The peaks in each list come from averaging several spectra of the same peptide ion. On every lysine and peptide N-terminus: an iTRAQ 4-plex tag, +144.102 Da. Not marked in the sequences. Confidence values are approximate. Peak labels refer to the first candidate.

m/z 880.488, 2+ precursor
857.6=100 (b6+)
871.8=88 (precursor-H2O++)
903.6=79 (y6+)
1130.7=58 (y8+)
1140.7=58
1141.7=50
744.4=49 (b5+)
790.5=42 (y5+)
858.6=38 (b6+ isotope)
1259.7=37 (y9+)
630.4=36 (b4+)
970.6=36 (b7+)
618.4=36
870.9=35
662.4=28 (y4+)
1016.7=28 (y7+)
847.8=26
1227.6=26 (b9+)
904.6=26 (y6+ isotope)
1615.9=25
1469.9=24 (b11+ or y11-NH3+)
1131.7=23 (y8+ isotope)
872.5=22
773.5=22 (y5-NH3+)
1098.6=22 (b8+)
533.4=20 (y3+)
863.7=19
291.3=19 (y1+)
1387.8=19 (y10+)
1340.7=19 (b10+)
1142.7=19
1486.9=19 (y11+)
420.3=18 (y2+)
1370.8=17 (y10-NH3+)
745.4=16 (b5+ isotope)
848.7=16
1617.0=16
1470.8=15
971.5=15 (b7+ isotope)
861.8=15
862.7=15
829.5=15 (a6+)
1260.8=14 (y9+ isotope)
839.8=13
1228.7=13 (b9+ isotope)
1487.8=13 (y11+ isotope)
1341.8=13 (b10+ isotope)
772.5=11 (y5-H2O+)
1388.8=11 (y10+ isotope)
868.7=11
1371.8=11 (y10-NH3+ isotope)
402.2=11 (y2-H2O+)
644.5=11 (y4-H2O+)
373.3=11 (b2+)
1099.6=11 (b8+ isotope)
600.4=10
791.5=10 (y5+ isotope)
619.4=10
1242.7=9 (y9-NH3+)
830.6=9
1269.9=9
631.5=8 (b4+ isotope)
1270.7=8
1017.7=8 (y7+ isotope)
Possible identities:
1. EVQENILQEIEK - 99%
Mods: only the fixed ones
Formula: C71[13C]6H130N18[15N]2O26
Bonds covered: 11 of 11
From protein: Alpha-amylase 3, chloroplastic (AMY3, Q94A41)
Protein's organism: Arabidopsis thaliana
Stretches of unproven order: none

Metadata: The material is from Arabidopsis thaliana. Which fragmentation method? CID. Fragments were measured at unit resolution, so match them within 0.5 m/z.